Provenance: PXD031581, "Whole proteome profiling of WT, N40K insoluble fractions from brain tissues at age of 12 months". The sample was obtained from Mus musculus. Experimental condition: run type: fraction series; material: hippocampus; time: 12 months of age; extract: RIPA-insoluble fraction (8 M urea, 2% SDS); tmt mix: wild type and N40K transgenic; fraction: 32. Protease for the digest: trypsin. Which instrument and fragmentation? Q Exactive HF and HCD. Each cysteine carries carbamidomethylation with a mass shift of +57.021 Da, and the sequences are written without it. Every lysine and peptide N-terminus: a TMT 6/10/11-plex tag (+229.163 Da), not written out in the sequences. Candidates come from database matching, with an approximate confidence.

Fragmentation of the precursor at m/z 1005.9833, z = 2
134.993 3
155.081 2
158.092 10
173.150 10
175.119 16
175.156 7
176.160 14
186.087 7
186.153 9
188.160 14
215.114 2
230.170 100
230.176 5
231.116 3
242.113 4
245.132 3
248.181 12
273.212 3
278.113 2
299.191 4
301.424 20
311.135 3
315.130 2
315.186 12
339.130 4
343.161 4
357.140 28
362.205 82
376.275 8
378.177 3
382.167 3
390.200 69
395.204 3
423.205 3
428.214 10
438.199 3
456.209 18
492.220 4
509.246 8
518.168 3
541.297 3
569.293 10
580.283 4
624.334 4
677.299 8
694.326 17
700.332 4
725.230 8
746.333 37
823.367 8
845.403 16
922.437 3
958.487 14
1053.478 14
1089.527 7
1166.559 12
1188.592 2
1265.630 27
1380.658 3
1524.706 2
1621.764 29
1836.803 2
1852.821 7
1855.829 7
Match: CPGSDVIMVENANYGR
Conf.: 99%
Chemical formula: C81[13C]4H136N23[15N]O28S2; Calculated mass: 2009.9502 Da; Intensity explained: 76%; Bonds covered: 13 of 15; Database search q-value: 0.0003; From protein: Adhesion G protein-coupled receptor L1 (Adgrl1, Q80TR1); Residues: 50-65; Stretches of unproven order: G3-S4, Y14-G15
Ions assigned:
155.081: int. PG
158.092: y1-NH3
175.119: y1
186.087: int. NA
215.114: y2-NH3
230.170: whole tag
231.116: int. MV
242.113: int. PGS
245.132: int. IM
278.113: int. NY
315.130: int. ENA
343.161: int. VEN
357.140: int. PGSD
362.205: a1
378.177: y3-NH3
390.200: b1
395.204: y3
456.209: int. PGSDV
492.220: y4-NH3
509.246: y4
569.293: int. PGSDVI
580.283: y5
677.299: y6-NH3
694.326: y6
746.333: b5
823.367: y7
845.403: b6
922.437: y8
958.487: b7
1053.478: y9
1089.527: b8
1166.559: y10
1188.592: b9
1265.630: y11
1380.658: y12
1524.706: y14
1621.764: y15